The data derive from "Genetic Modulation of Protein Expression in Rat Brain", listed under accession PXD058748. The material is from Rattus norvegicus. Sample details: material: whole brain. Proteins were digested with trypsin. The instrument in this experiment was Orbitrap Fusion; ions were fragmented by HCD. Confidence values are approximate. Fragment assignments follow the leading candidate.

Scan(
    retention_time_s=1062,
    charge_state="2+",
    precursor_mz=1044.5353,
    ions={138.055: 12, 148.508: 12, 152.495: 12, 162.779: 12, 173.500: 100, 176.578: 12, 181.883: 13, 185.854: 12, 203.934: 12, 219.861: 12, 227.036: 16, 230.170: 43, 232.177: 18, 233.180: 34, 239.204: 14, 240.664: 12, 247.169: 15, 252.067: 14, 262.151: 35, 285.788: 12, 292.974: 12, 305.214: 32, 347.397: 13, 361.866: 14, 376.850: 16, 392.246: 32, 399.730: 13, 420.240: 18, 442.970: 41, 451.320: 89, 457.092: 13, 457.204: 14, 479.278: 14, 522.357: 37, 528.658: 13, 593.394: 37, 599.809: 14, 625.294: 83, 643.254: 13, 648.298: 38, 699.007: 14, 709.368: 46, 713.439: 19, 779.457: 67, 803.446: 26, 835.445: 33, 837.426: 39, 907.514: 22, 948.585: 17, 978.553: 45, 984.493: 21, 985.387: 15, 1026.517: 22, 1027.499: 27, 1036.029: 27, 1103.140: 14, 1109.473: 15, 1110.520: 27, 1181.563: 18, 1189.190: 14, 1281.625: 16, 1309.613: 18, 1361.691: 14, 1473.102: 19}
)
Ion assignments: intact tag 305.21 | b(1) 392.25 | y(1) 451.32 | b(2) 479.28 | y(2) 522.36 | y(3) 593.39 | b(4) 709.37 | y(5) 779.46 | b(5) 837.43 | y(6) 907.51 | y(7) 978.55 | p-NH3^2 1036.03 | b(8) 1110.52 | b(9) 1181.56 | a(10) 1281.63 | b(10) 1309.61 | y(11)-H2O 1361.69
Best match: [TMTpro]-SSTEQSGEAQGEAAK[TMTpro] (0.99)
Modifications: a TMTpro tag on the N-terminus and a TMTpro tag on K15; Chemical formula: C73[13C]14H144N20[15N]4O34; Precursor error: -3.2 ppm; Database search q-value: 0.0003